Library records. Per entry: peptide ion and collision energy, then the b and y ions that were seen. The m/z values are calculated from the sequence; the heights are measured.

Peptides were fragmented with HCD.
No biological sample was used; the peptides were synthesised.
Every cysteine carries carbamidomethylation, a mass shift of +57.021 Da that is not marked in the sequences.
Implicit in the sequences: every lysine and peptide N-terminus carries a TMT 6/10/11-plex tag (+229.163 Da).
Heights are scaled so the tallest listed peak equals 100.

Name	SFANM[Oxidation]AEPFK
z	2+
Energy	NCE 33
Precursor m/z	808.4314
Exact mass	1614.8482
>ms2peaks
317.20	24 b_1
376.28	33 y_1
464.27	22 b_2
523.34	4 y_2
535.31	21 b_3
620.40	100 y_3
649.35	20 b_4
749.44	15 y_4
796.39	6 b_5
820.48	15 y_5
867.42	5 b_6
967.51	1 y_6
996.47	12 b_7
1081.55	2 y_7
1152.59	1 y_8
1240.59	1 b_9
1299.66	1 y_9

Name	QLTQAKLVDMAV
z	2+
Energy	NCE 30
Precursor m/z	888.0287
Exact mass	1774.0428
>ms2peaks
358.23	14 b_1
471.31	7 b_2
564.86	14 b_6^2
572.36	3 b_3
621.40	17 b_7^2
670.94	28 b_8^2
700.42	3 b_4
728.45	100 b_9^2
771.46	7 b_5
793.97	34 b_10^2
829.49	41 b_11^2
1304.74	3 y_10
1417.83	3 y_11

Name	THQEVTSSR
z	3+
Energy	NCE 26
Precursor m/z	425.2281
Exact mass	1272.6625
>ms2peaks
175.12	4 y_1
234.64	15 b_2^2
298.67	84 b_3^2
331.22	6 b_1
349.18	28 y_3
363.19	100 b_4^2
412.73	18 b_5^2
450.23	87 y_4
468.28	82 b_2
549.30	67 y_5
678.34	58 y_6
806.40	6 y_7

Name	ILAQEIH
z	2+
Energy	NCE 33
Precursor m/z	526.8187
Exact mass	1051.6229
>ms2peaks
156.08	100 y_1
269.16	18 y_2
343.25	7 b_1
398.20	2 y_3
456.34	9 b_2
655.43	17 b_4
710.38	1 y_6
784.48	66 b_5
897.56	28 b_6

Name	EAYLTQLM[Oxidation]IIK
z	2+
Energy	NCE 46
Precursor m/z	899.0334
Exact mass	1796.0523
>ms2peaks
359.21	92 b_1
376.28	49 y_1
430.25	100 b_2
489.36	27 y_2
593.31	100 b_3
602.44	10 y_3
706.40	47 b_4
807.45	26 b_5
935.50	23 b_6
1048.59	7 b_7